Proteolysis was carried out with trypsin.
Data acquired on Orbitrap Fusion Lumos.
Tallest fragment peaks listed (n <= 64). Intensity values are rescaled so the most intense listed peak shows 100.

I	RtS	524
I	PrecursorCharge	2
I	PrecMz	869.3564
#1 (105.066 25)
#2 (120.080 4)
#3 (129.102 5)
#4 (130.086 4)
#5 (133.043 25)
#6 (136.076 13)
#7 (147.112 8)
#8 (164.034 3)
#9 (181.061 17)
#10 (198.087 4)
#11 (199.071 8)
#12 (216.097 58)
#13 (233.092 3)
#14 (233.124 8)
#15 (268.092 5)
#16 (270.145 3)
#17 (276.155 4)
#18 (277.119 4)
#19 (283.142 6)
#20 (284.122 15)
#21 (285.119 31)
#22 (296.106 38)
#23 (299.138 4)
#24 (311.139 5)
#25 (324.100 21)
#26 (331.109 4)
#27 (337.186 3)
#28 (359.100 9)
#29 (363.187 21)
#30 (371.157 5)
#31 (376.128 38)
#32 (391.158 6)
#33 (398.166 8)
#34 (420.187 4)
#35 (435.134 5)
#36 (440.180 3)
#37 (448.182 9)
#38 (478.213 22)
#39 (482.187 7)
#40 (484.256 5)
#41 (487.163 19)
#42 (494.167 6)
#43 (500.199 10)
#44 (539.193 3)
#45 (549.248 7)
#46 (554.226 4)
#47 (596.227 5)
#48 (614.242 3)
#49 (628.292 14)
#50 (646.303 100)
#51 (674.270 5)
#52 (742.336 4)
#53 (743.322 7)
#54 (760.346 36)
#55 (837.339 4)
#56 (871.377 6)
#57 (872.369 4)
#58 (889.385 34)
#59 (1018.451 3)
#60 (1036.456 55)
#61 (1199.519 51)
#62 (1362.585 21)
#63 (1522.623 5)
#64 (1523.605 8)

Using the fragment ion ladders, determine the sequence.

The precursor sits at m/z 869.3564 with charge 2+, so the neutral mass is 1736.698 Da.

From a start of water plus a proton (19.018), the y ions read from the C-terminal end:
y1 147.112: +128.094 = K
y2 276.155: +129.043 = E
y3 363.187: +87.032 = S
y4 478.213: +115.026 = D
y5 549.248: +71.035 = A
y6 646.303: +97.055 = P
y7 760.346: +114.043 = N
y8 889.385: +129.039 = E
y9 1036.456: +147.071 = F
y10 1199.519: +163.063 = Y
y11 1362.585: +163.066 = Y
y12 1522.623: +160.038 = C(+57.02)
Beyond the last y ion, up to the whole peptide (MH+): 215.08 = a gap that could be N + T, or Q + S

b ions, from the N-terminus, starting at a proton (1.007):
b2 216.097: +215.090 = a gap that could be N + T, or Q + S
b3 376.128: +160.031 = C(+57.02)
b4 539.193: +163.065 = Y

Putting the steps together: [gap 215.090]C[Carbamidomethyl]YYFENPADSEK. This is not a full sequence.

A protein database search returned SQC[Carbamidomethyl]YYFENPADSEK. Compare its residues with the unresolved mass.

SQ accounts for the 215.090 gap (calc. 215.091).
Peptide mass: 1736.699 Da (calculated).

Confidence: 0.99
What each peak is: 646.303 = y6 | 216.097 = b2 | 1036.456 = y9 | 1199.519 = y10 | 376.128 = b3 | 296.106 = internal C[Carbamidomethyl]Y-28 | 760.346 = y7 | 889.385 = y8 | 133.043 = C(cam) immonium | 478.213 = y4 | 324.100 = internal C[Carbamidomethyl]Y | 1362.585 = y11 | 363.187 = y3 | 487.163 = internal C[Carbamidomethyl]YY | 284.122 = internal PAD | 628.292 = y6-18 | 136.076 = Y immonium | 500.199 = internal PADSE | 359.100 = b3-17 | 147.112 = y1 | 398.166 = internal NPAD | 199.071 = b2-17 | 549.248 = y5 | 743.322 = y7-17 | 871.377 = y8-18 | 391.158 = internal FEN | 283.142 = internal YF-28 | 371.157 = internal PADS | 311.139 = internal YF | 129.102 = y1-18 | 1522.623 = y12 | 277.119 = internal FE | 276.155 = y2 | 554.226 = internal YFEN | 120.080 = F immonium | 742.336 = y7-18 | 198.087 = b2-18 | 872.369 = y8-17 | 130.086 = y1-17 | 440.180 = internal YFE | 1018.451 = y9-18 | 539.193 = b4